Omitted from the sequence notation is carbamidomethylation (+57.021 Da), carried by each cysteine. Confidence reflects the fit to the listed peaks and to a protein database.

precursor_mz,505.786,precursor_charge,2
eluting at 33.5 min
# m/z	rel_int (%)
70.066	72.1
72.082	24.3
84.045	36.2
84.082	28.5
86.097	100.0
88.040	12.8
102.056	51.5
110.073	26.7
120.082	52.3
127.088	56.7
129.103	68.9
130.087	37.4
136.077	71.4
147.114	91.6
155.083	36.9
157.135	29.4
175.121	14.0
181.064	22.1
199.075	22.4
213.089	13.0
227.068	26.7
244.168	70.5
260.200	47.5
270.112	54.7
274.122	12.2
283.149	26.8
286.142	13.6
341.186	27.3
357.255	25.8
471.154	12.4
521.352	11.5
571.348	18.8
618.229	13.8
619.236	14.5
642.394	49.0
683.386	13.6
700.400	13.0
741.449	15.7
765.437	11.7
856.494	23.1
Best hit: GPDVAVDLPK
Conf.: 99%
Molecular formula: C45H75N11O15; Calculated mass: 1009.5444 Da; Matched intensity: 59%; Bonds covered: 7 of 9; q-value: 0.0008; Protein match: Neuroblast differentiation-associated protein AHNAK (AHNAK, Q09666); Location: 3491-3500; Species: Homo sapiens; Order taken from the database: G1-P2, V6-D7
Ion assignments: 70.066: imm(P) | 72.082: imm(V) | 84.082: imm(K-17) | 86.097: imm(L/I) | 88.040: imm(D) | 127.088: a2 | 129.103: y1-18 | 130.087: y1-17 | 147.114: y1 | 155.083: b2 | 213.089: internal PD | 244.168: y2 | 270.112: b3 | 286.142: internal DVA | 357.255: y3 | 571.348: y5 | 642.394: y6 | 741.449: y7 | 856.494: y8

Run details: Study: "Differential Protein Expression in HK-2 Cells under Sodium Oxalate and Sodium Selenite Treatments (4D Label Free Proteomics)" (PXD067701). Source species: Homo sapiens. Recorded for this sample: strain: HK-2; material: cells. Proteins were subjected to digestion with trypsin. Mass spectrometer Q Exactive, fragmentation HCD.